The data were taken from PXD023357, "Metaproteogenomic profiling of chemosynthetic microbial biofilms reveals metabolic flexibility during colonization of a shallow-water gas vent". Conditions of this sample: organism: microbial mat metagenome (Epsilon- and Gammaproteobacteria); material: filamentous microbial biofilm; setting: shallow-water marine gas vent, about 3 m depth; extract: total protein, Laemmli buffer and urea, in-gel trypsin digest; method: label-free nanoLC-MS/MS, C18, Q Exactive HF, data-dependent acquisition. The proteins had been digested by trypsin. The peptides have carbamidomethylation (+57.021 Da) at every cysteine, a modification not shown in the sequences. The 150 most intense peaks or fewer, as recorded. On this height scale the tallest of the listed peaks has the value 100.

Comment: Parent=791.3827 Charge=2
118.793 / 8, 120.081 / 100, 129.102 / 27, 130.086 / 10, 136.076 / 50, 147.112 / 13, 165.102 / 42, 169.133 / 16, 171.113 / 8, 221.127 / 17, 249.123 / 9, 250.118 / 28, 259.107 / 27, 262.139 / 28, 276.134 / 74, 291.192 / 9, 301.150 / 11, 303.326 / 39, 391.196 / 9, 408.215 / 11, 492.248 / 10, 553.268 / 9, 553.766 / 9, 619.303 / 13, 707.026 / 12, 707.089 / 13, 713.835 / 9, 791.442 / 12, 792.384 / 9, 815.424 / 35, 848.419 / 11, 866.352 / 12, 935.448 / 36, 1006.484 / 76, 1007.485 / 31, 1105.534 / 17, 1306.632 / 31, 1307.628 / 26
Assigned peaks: 147.11 [y1 +K], 262.14 [y2 +D], 492.25 [y4 +MV], 848.42 [y7 +VQE], 935.45 [y8 +S], 1006.48 [y9 +A], 1306.63 [y12 +NSV], 276.13 [b2 +FQ], 129.10 [y1-H2O], 130.09 [y1-NH3], 259.11 [b2-NH3], 171.11 [internal VA], 301.15 [internal NSV], 120.08 [Imm-F], 1007.49 [y9 isotope], 1307.63 [y12 isotope]
Candidates:
1. FQNSVASVQEMVDK (confidence 99%)
PTMs: none
Precursor mass error: +0.2 ppm
Share of listed intensity explained: 57%
Neutral mass: 1580.751 Da
Order taken from the database: F1-Q2, N3-V5, V8-E10, M11-V12